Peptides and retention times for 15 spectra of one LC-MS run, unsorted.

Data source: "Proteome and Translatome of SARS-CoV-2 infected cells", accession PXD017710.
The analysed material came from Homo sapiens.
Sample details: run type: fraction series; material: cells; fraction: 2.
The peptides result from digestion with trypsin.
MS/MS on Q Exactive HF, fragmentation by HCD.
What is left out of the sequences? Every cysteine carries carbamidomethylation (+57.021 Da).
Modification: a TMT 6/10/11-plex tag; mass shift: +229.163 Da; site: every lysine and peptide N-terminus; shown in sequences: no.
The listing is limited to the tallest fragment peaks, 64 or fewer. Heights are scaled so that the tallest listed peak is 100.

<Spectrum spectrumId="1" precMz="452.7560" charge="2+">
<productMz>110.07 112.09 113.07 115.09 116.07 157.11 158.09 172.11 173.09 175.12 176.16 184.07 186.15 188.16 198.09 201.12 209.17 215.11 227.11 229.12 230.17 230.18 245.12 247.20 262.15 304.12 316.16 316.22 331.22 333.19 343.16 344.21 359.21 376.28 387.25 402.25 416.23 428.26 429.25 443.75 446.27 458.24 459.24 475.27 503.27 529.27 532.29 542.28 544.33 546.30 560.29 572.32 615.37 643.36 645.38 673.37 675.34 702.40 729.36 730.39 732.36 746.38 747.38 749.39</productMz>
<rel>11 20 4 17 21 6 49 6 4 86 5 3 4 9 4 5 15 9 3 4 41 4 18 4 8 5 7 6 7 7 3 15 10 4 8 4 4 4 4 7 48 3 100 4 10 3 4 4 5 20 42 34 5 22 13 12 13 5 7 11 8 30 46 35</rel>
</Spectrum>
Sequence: EGSGLGR
Conf.: very likely
Marked peaks: 175.12 (y1) | 158.09 (y1-NH3) | 560.29 (b4) | 230.17 (cleaved tag) | 546.30 (y6) | 112.09 (imm(R-NH3)) | 645.38 (a5) | 673.37 (b5) | 730.39 (b6) | 503.27 (b3) | 359.21 (b1) | 215.11 (y2-NH3) | 331.22 (a1) | 443.75 (prec-H2O^2) | 157.11 (y1-H2O) | 702.40 (a6) | 532.29 (a4) | 475.27 (a3) | 542.28 (b4-H2O) | 416.23 (b2) | 402.25 (y4) | 529.27 (y6-NH3)
Elution time: 11.3 minutes

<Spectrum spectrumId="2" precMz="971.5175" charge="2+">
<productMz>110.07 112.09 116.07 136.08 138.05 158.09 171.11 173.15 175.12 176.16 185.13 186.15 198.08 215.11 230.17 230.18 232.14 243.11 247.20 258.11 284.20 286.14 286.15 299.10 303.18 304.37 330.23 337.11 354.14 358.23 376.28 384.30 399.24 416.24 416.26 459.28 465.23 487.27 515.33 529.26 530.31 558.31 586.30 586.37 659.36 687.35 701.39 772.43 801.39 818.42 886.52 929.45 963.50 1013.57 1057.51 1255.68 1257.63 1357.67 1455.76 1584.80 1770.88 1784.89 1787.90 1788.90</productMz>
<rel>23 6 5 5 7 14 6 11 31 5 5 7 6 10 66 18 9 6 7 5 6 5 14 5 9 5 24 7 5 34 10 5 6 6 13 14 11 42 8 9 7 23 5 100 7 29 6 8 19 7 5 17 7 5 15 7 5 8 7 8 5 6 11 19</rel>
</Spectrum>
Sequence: QEAENQQLADAVLAGR
Conf.: near certain
Marked peaks: 586.37 (y6) | 230.17 (cleaved tag) | 487.27 (b2) | 358.23 (b1) | 175.12 (y1) | 687.35 (b4) | 330.23 (a1) | 558.31 (b3) | 801.39 (b5) | 929.45 (b6) | 1057.51 (b7) | 158.09 (y1-NH3) | 286.15 (y3-NH3) | 459.28 (a2) | 416.26 (y4) | 215.11 (y2-NH3) | 232.14 (y2) | 303.18 (y3) | 515.33 (y5) | 772.43 (y8) | 1584.80 (y15) | 1255.68 (y12) | 1455.76 (y14) | 530.31 (a3) | 659.36 (a4) | 112.09 (imm(R-NH3)) | 284.20 (AVL internal) | 399.24 (y4-NH3) | 701.39 (y7) | 171.11 (AV internal) | 243.11 (NQ internal) | 1013.57 (y10) | 185.13 (LA internal) | 286.14 (DAV internal) | 258.11 (ADA internal)
Elution time: 70.7 minutes

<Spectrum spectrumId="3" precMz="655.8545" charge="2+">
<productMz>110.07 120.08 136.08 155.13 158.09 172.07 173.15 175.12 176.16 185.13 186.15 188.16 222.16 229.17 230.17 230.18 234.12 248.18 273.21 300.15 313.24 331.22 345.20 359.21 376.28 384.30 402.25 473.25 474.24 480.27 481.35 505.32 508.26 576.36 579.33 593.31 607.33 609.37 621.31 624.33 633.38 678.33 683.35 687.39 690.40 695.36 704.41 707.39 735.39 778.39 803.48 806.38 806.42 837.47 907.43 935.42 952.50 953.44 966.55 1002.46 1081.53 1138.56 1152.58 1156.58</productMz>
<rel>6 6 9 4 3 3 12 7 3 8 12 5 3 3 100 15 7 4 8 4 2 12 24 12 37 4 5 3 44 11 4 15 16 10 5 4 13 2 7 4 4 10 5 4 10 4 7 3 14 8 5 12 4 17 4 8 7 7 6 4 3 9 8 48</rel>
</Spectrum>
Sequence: EDFGQEK
Conf.: near certain
Marked peaks: 230.17 (cleaved tag) | 474.24 (b2) | 376.28 (y1) | 837.47 (y5) | 505.32 (y2) | 359.21 (b1) | 331.22 (a1) | 806.38 (b5) | 690.40 (y4) | 678.33 (b4) | 935.42 (b6) | 778.39 (a5) | 952.50 (y6) | 621.31 (b3) | 120.08 (imm(F)) | 633.38 (y3) | 593.31 (a3) | 907.43 (a6)
Elution time: 32.9 minutes

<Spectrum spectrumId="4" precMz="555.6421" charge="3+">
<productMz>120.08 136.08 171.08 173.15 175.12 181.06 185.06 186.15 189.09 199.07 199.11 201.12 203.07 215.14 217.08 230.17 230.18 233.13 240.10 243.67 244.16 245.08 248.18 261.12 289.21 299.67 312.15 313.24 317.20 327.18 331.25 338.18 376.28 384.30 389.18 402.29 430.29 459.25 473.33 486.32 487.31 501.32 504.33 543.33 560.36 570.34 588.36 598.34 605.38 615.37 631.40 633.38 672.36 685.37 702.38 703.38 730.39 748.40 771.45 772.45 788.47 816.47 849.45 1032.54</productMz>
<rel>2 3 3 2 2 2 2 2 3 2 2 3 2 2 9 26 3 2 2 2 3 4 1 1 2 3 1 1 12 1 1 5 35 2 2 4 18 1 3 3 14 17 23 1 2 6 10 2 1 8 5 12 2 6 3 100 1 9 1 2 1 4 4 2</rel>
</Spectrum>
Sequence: SLASDITDEQK
Conf.: near certain
Marked peaks: 703.38 (b5) | 376.28 (y1) | 230.17 (cleaved tag) | 504.33 (y2) | 430.29 (b2) | 501.32 (b3) | 487.31 (y2-NH3) | 317.20 (b1) | 633.38 (y3) | 588.36 (b4) | 748.40 (y4) | 217.08 (TD internal) | 615.37 (y3-H2O) | 685.37 (b5-H2O) | 570.34 (b4-H2O) | 402.29 (a2) | 849.45 (y5) | 816.47 (b6) | 245.08 (DE internal) | 189.09 (TD-CO internal) | 244.16 (y2-NH3^2) | 486.32 (y2-H2O) | 473.33 (a3) | 289.21 (a1) | 185.06 (SD-H2O internal) | 199.07 (TD-H2O internal) | 1032.54 (b8) | 560.36 (a4) | 215.14 (IT internal) | 203.07 (SD internal) | 788.47 (a6) | 730.39 (y4-H2O)
Elution time: 58.0 minutes

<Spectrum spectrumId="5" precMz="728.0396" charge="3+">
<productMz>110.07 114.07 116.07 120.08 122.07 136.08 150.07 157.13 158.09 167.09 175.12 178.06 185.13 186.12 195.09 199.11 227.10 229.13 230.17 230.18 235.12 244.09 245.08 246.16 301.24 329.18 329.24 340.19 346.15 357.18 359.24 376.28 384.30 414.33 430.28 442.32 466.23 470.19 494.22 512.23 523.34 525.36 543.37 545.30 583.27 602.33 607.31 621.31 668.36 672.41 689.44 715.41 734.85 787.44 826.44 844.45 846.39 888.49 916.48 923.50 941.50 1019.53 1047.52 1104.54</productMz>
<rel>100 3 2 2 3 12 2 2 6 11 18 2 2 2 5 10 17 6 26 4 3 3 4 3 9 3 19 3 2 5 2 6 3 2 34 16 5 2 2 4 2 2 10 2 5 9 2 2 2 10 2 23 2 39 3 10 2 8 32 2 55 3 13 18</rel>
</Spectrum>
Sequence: VLTEDEMGHPEIGDAIAR
Conf.: near certain
Marked peaks: 110.07 (imm(H)) | 941.50 (y9) | 787.44 (b5) | 430.28 (y4) | 916.48 (b6) | 230.17 (cleaved tag) | 715.41 (y7) | 329.24 (b1) | 1104.54 (b8) | 175.12 (y1) | 227.10 (PE internal) | 442.32 (b2) | 1047.52 (b7) | 167.09 (GH-CO internal) | 844.45 (y8) | 543.37 (b3) | 672.41 (b4) | 199.11 (PE-CO internal) | 602.33 (y6) | 301.24 (a1) | 888.49 (a6) | 229.13 (y2-NH3) | 158.09 (y1-NH3) | 583.27 (PEIGDA internal) | 195.09 (GH internal) | 357.18 (IGDA internal) | 512.23 (PEIGD internal) | 245.08 (ED internal) | 246.16 (y2) | 826.44 (y8-H2O) | 340.19 (PEI internal) | 244.09 (GDA internal) | 235.12 (HP internal) | 1019.53 (a7) | 545.30 (y5) | 621.31 (b9^2) | 525.36 (b3-H2O) | 185.13 (AI internal) | 157.13 (AI-CO internal) | 923.50 (y9-H2O) | 359.24 (y3) | 414.33 (a2)
Elution time: 78.2 minutes

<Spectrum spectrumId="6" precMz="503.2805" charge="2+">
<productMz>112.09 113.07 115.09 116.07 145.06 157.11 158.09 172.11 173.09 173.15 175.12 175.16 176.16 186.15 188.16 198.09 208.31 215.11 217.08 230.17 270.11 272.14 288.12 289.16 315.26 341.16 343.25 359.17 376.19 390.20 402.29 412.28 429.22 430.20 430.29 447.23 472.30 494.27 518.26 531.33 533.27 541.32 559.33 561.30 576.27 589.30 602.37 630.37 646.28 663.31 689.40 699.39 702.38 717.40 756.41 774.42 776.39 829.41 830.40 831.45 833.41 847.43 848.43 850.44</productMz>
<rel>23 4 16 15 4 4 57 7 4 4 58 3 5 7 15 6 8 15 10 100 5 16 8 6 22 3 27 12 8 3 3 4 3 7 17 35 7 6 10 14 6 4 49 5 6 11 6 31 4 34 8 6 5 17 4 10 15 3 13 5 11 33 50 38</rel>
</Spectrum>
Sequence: LSEASGGR
Conf.: near certain
Marked peaks: 230.17 (cleaved tag) | 175.12 (y1) | 158.09 (y1-NH3) | 559.33 (b3) | 447.23 (y5) | 663.31 (y7) | 630.37 (b4) | 343.25 (b1) | 112.09 (imm(R-NH3)) | 315.26 (a1) | 717.40 (b5) | 430.29 (b2) | 272.14 (y3-NH3) | 215.11 (y2-NH3) | 531.33 (a3) | 359.17 (y4-NH3) | 774.42 (b6) | 217.08 (SE internal) | 288.12 (SEA internal) | 689.40 (a5) | 376.19 (y4) | 430.20 (y5-NH3) | 602.37 (a4) | 289.16 (y3) | 494.27 (prec-H2O^2) | 699.39 (b5-H2O) | 576.27 (y6) | 270.11 (SEA-H2O internal) | 831.45 (b7) | 756.41 (b6-H2O) | 157.11 (y1-H2O) | 412.28 (b2-H2O) | 646.28 (y7-NH3) | 145.06 (SG internal) | 541.32 (b3-H2O) | 402.29 (a2) | 429.22 (y5-H2O)
Elution time: 13.8 minutes

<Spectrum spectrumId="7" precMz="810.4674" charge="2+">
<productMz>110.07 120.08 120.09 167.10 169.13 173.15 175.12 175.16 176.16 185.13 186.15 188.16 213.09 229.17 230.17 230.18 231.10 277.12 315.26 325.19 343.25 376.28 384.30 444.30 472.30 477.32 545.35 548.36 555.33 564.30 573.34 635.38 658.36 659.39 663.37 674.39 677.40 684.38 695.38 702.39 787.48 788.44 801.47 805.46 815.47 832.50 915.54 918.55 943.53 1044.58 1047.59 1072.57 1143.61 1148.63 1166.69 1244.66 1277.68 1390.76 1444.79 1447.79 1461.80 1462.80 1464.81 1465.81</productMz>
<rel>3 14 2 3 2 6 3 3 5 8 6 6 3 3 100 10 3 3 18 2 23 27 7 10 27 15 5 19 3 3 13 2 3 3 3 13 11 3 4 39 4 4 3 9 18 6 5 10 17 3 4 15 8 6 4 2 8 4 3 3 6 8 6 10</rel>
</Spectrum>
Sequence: LETELQEATK
Conf.: near certain
Marked peaks: 230.17 (cleaved tag) | 702.39 (b4) | 472.30 (b2) | 376.28 (y1) | 343.25 (b1) | 548.36 (y3) | 315.26 (a1) | 815.47 (b5) | 943.53 (b6) | 1072.57 (b7) | 477.32 (y2) | 674.39 (a4) | 573.34 (b3) | 677.40 (y4) | 444.30 (a2) | 918.55 (y6) | 805.46 (y5) | 1143.61 (b8) | 1277.68 (y9) | 1148.63 (y8) | 545.35 (a3) | 915.54 (a6) | 1047.59 (y7) | 788.44 (y5-NH3) | 787.48 (a5) | 1044.58 (a7) | 231.10 (ET internal) | 659.39 (y4-H2O) | 684.38 (b4-H2O) | 555.33 (b3-H2O) | 213.09 (ET-H2O internal) | 801.47 (prec-H2O^2) | 1244.66 (b9)
Elution time: 71.9 minutes

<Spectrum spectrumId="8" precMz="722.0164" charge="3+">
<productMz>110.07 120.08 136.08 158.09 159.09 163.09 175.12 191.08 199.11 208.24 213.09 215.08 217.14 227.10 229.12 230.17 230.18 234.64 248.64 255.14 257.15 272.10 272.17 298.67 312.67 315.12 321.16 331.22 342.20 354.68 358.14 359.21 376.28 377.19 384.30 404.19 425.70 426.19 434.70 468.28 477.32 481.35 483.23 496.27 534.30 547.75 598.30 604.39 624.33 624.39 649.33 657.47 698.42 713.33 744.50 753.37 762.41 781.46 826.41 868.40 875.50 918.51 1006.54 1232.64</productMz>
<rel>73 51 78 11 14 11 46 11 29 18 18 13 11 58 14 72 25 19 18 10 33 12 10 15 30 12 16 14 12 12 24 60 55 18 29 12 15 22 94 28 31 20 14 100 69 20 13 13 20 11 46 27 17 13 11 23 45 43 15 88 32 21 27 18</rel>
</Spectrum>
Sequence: EHQEDPEMLIDLM(+15.99)YR
Conf.: near certain
Marked peaks: 496.27 (b2) | 434.70 (b5^2) | 868.40 (b5) | 136.08 (imm(Y)) | 110.07 (imm(H)) | 230.17 (cleaved tag) | 534.30 (y4-CH4SO) | 359.21 (b1) | 227.10 (PE internal) | 649.33 (y5-CH4SO) | 175.12 (y1) | 762.41 (y6-CH4SO) | 875.50 (y7-CH4SO) | 312.67 (b3^2) | 199.11 (PE-CO internal) | 468.28 (a2) | 1006.54 (y8-CH4SO) | 358.14 (PEM internal) | 753.37 (b4) | 426.19 (b5-NH3^2) | 624.33 (b3) | 547.75 (b7^2) | 1232.64 (y10-CH4SO) | 377.19 (b4^2) | 248.64 (b2^2) | 213.09 (DP internal) | 321.16 (y2-NH3) | 425.70 (b5-H2O^2) | 826.41 (y6) | 331.22 (a1) | 229.12 (ID internal) | 483.23 (b6^2) | 713.33 (y5) | 598.30 (y4) | 342.20 (LID internal) | 158.09 (y1-NH3)
Elution time: 84.1 minutes

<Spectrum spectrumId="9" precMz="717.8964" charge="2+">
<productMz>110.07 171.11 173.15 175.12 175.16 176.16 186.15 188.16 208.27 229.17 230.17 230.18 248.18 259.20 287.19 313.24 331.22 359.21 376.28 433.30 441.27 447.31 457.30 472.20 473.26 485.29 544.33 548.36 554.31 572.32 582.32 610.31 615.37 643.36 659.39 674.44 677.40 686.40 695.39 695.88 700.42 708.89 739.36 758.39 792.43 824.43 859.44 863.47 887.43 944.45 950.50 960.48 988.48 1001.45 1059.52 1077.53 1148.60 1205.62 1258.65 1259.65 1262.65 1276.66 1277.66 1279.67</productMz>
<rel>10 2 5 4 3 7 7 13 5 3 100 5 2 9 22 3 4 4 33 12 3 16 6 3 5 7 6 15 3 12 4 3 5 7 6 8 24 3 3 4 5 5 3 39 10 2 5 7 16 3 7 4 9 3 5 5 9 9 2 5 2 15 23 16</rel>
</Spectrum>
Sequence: GPTSADETAK
Conf.: near certain
Marked peaks: 230.17 (cleaved tag) | 758.39 (b6) | 376.28 (y1) | 677.40 (y4) | 287.19 (b1) | 447.31 (y2) | 887.43 (b7) | 548.36 (y3) | 572.32 (b4) | 792.43 (y5) | 988.48 (b8) | 1148.60 (y9) | 259.20 (a1) | 950.50 (y7) | 485.29 (b3) | 863.47 (y6) | 643.36 (b5) | 544.33 (a4) | 457.30 (a3) | 659.39 (y4-H2O) | 615.37 (a5) | 708.89 (prec-H2O^2) | 1059.52 (b9) | 859.44 (a7) | 960.48 (a8) | 554.31 (b4-H2O) | 472.20 (PTSAD internal)
Elution time: 19.1 minutes

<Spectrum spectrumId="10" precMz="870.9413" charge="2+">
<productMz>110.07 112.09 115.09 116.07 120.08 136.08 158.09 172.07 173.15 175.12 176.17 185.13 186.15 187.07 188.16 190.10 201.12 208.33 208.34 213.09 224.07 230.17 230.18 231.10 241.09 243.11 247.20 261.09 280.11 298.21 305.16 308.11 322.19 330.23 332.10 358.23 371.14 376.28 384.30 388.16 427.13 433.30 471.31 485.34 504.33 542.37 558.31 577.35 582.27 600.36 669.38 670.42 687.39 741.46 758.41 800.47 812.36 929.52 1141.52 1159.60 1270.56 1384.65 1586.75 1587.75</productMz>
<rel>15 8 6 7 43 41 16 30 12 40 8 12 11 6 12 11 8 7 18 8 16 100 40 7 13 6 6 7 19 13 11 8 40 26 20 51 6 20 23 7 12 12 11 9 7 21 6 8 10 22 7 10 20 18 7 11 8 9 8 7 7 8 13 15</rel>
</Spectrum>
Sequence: QIESLETEMEFR
Conf.: near certain
Marked peaks: 230.17 (cleaved tag) | 358.23 (b1) | 120.08 (imm(F)) | 175.12 (y1) | 322.19 (y2) | 330.23 (a1) | 600.36 (b3) | 687.39 (b4) | 158.09 (y1-NH3) | 305.16 (y2-NH3) | 471.31 (b2) | 800.47 (b5) | 582.27 (y4) | 929.52 (b6) | 112.09 (imm(R-NH3)) | 1141.52 (y9) | 812.36 (y6) | 1159.60 (b8) | 669.38 (b4-H2O) | 1270.56 (y10)
Elution time: 91.1 minutes

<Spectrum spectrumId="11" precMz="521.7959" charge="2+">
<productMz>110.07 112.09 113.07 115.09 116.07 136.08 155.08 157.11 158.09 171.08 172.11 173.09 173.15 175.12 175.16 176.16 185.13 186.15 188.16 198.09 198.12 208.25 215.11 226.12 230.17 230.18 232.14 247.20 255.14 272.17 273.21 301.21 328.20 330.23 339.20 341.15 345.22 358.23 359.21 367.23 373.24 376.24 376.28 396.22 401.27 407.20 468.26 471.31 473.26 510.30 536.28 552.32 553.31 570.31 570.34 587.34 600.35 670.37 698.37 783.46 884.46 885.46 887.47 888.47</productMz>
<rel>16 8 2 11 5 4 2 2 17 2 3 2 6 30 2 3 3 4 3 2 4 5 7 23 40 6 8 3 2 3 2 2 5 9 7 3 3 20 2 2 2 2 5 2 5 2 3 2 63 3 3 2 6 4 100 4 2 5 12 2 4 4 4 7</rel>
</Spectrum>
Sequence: QDPQLGR
Conf.: near certain
Marked peaks: 570.34 (y5) | 473.26 (b2) | 230.17 (cleaved tag) | 175.12 (y1) | 226.12 (PQ internal) | 358.23 (b1) | 158.09 (y1-NH3) | 698.37 (b4) | 330.23 (a1) | 112.09 (imm(R-NH3)) | 232.14 (y2) | 339.20 (PQL internal) | 215.11 (y2-NH3) | 553.31 (y5-NH3) | 328.20 (y3-NH3) | 670.37 (a4) | 198.12 (PQ-CO internal) | 570.31 (b3) | 345.22 (y3) | 341.15 (DPQ internal) | 396.22 (PQLG internal) | 157.11 (y1-H2O)
Elution time: 14.6 minutes

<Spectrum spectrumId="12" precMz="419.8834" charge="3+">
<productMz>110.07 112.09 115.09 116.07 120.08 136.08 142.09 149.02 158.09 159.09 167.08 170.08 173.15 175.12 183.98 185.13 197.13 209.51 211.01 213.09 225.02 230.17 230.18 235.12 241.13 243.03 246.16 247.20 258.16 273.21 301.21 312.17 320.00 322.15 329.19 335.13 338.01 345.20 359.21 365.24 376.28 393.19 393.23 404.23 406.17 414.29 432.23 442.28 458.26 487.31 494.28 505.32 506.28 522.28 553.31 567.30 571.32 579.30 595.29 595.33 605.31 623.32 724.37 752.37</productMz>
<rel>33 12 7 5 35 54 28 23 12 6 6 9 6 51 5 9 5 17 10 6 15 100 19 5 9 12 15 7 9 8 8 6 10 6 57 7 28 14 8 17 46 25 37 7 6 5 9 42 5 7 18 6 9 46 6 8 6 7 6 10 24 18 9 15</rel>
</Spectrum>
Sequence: YETELAM(+15.99)R
Conf.: near certain
Marked peaks: 230.17 (cleaved tag) | 329.19 (y3-CH4SO) | 136.08 (imm(Y)) | 175.12 (y1) | 522.28 (b2) | 442.28 (y4-CH4SO) | 393.23 (b1) | 393.19 (y3) | 605.31 (b3-H2O) | 494.28 (a2) | 623.32 (b3) | 365.24 (a1) | 752.37 (b4) | 158.09 (y1-NH3) | 112.09 (imm(R-NH3)) | 595.33 (a3) | 258.16 (y2-CH4SO) | 724.37 (a4) | 506.28 (y4) | 571.32 (y5-CH4SO) | 322.15 (y2)
Elution time: 32.1 minutes

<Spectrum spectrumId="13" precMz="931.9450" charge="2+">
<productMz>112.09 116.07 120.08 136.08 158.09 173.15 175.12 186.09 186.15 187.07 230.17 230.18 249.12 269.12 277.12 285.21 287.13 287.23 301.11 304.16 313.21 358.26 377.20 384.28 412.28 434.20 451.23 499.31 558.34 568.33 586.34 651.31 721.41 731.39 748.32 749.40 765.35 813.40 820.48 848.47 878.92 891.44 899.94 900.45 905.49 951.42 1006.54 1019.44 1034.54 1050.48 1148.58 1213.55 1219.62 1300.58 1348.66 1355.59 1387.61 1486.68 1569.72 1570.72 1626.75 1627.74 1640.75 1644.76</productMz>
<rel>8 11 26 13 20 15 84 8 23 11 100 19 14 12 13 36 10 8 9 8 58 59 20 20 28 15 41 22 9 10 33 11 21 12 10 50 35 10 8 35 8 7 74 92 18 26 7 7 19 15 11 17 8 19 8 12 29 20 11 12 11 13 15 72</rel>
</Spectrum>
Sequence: M(+15.99)VSSYVGENAEFER
Conf.: near certain
Marked peaks: 230.17 (cleaved tag) | 900.45 (prec-CH4SO^2+i) | 175.12 (y1) | 899.94 (prec-CH4SO^2) | 749.40 (b5-CH4SO) | 451.23 (y3) | 848.47 (b6-CH4SO) | 765.35 (y6) | 586.34 (b4-CH4SO) | 1387.61 (y12) | 412.28 (b2-CH4SO) | 120.08 (imm(F)) | 951.42 (y8) | 499.31 (b3-CH4SO) | 1486.68 (y13) | 377.20 (b1) | 158.09 (y1-NH3) | 1300.58 (y11) | 1034.54 (b8-CH4SO) | 905.49 (b7-CH4SO) | 1213.55 (y10) | 434.20 (y3-NH3) | 1050.48 (y9) | 136.08 (imm(Y)) | 651.31 (y5) | 1148.58 (b9-CH4SO) | 287.13 (y2-NH3) | 748.32 (y6-NH3) | 813.40 (b5) | 301.11 (GEN internal) | 1348.66 (b11-CH4SO) | 112.09 (imm(R-NH3)) | 1219.62 (b10-CH4SO) | 304.16 (y2)
Elution time: 57.1 minutes

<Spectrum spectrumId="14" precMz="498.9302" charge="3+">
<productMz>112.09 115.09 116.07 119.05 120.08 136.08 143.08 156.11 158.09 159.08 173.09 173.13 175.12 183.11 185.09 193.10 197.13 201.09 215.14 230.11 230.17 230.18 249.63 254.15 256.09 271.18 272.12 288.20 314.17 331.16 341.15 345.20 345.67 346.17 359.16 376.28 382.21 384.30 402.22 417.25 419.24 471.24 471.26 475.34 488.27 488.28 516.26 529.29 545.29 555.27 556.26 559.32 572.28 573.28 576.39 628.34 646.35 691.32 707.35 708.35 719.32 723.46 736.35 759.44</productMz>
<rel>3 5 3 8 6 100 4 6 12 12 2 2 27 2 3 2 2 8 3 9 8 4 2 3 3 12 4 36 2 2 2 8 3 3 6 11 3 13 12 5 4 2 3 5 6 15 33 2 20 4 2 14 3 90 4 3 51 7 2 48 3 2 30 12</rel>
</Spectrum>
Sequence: DGNGYISAAELR
Conf.: near certain
Marked peaks: 136.08 (imm(Y)) | 573.28 (b4) | 646.35 (y6) | 708.35 (a5) | 288.20 (y2) | 516.26 (b3) | 736.35 (b5) | 175.12 (y1) | 545.29 (a4) | 488.28 (y4) | 559.32 (y5) | 271.18 (y2-NH3) | 158.09 (y1-NH3) | 159.08 (SA internal) | 759.44 (y7) | 402.22 (b2) | 230.11 (SAA internal) | 201.09 (AE internal) | 230.17 (cleaved tag) | 345.20 (b1) | 359.16 (SAAE internal) | 488.27 (a3) | 417.25 (y3) | 115.09 (AA-CO internal) | 555.27 (b4-H2O) | 143.08 (AA internal) | 272.12 (AAE internal) | 719.32 (b5-NH3) | 628.34 (y6-H2O) | 471.26 (y4-NH3) | 112.09 (imm(R-NH3)) | 173.09 (AE-CO internal) | 314.17 (AEL internal) | 556.26 (b4-NH3)
Elution time: 55.5 minutes

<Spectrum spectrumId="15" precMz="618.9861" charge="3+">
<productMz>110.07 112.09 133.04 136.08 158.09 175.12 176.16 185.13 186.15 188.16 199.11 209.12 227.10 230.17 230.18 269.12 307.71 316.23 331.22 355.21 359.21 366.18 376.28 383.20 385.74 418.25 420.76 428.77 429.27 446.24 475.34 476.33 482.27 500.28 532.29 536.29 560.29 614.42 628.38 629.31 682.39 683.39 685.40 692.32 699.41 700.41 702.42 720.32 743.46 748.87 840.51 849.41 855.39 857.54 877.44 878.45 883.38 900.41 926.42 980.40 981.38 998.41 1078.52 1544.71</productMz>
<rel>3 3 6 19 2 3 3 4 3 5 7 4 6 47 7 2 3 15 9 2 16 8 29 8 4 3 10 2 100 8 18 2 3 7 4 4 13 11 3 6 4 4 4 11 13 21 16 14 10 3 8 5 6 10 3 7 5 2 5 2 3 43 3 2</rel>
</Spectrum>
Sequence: ESNCYDPERVK
Conf.: near certain
Marked peaks: 429.27 (y5^2) | 230.17 (cleaved tag) | 998.41 (b6) | 376.28 (y1) | 136.08 (imm(Y)) | 475.34 (y2) | 359.21 (b1) | 316.23 (y3^2) | 720.32 (b4) | 560.29 (b3) | 692.32 (a4) | 614.42 (y3-NH3) | 743.46 (y4-NH3) | 420.76 (y5-NH3^2) | 857.54 (y5) | 331.22 (a1) | 840.51 (y5-NH3) | 383.20 (PER internal) | 446.24 (b2) | 199.11 (PE-CO internal) | 133.04 (imm(C(cam))) | 227.10 (PE internal) | 855.39 (a5) | 883.38 (b5) | 532.29 (a3) | 981.38 (b6-NH3) | 748.87 (y10^2) | 418.25 (a2) | 482.27 (PERV internal) | 307.71 (y3-NH3^2) | 112.09 (imm(R-NH3)) | 980.40 (b6-H2O)
Elution time: 29.6 minutes